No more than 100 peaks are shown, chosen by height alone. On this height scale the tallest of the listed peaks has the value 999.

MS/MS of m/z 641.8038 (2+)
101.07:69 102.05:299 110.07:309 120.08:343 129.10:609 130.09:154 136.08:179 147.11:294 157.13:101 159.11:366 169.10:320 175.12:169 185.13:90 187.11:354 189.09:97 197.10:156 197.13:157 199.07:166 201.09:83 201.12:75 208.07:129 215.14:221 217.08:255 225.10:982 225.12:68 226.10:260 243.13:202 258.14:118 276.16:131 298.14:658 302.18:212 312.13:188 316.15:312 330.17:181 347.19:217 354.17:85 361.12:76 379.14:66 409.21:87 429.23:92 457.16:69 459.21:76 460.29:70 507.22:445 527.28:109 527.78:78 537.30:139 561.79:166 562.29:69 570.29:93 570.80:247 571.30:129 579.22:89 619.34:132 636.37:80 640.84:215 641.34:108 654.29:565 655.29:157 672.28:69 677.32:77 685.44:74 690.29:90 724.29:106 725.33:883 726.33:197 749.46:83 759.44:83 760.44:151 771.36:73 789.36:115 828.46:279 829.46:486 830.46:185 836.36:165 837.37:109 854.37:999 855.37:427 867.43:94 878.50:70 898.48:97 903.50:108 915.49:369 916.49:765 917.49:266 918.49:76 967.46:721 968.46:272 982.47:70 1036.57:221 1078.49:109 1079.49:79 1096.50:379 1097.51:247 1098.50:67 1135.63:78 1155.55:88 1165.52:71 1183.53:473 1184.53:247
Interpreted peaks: 102.05 [Imm-E], 120.08 [Imm-F], 129.10 [y1-H2O], 130.09 [y1-NH3], 147.11 [y1], 159.11 [a2], 169.10 [b2-H2O], 187.11 [b2], 189.09 [SE-CO internal], 199.07 [SE-H2O internal], 201.09 [EA internal], 215.14 [EL-CO internal], 217.08 [SE internal], 225.12 [EL-H2O internal], 243.13 [EL internal], 258.14 [y2-H2O], 276.16 [y2], 298.14 [b3-H2O], 316.15 [b3], 330.17 [y3-NH3], 347.19 [y3], 354.17 [y6-H2O^2+], 361.12 [C(cam)AE internal], 379.14 [AFC(cam) internal], 429.23 [b4], 459.21 [SELE internal], 507.22 [y4], 654.29 [y5], 655.29 [y5 isotope], 725.33 [y6], 726.33 [y6 isotope], 836.36 [y7-H2O], 837.37 [y7-H2O isotope], 854.37 [y7], 855.37 [y7 isotope], 967.46 [y8], 968.46 [y8 isotope], 1078.49 [y9-H2O], 1079.49 [y9-H2O isotope], 1096.50 [y9], 1097.51 [y9 isotope], 1098.50 [y9 2nd isotope], 1165.52 [y10-H2O], 1183.53 [y10], 1184.53 [y10 isotope]
Top hit: VSELEAFC(cam)AEK
Estimated confidence: 99%
Monoisotopic mass: 1281.5911 Da
Share of listed intensity explained: 58%
Backbone bonds with an ion: 10 of 10
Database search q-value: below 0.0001
Organism: Prevotella intermedia
Observed mass: 1281.593 Da
Residues whose order the peaks leave open: none
Likely also present: SKEDETVVGTELVKFDK/3 at m/z 642.00, with 409.21 [y3], 537.30 [y4], 636.37 [y5], 690.29 [b6], 749.46 [y6], 789.36 [b7], 878.50 [y7], 1036.57 [y9], 1135.63 [y10]

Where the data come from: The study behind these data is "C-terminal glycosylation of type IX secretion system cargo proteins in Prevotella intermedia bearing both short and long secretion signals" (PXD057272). The sample was obtained from Prevotella intermedia ATCC 25611 = DSM 20706. Conditions of this sample: strain: ATCC 25611; medium: brain-heart infusion and tryptic soy broth with hemin, vitamin K and cysteine; time: 24 h growth. The proteins were cleaved with trypsin. The spectra were recorded on Orbitrap Fusion Lumos.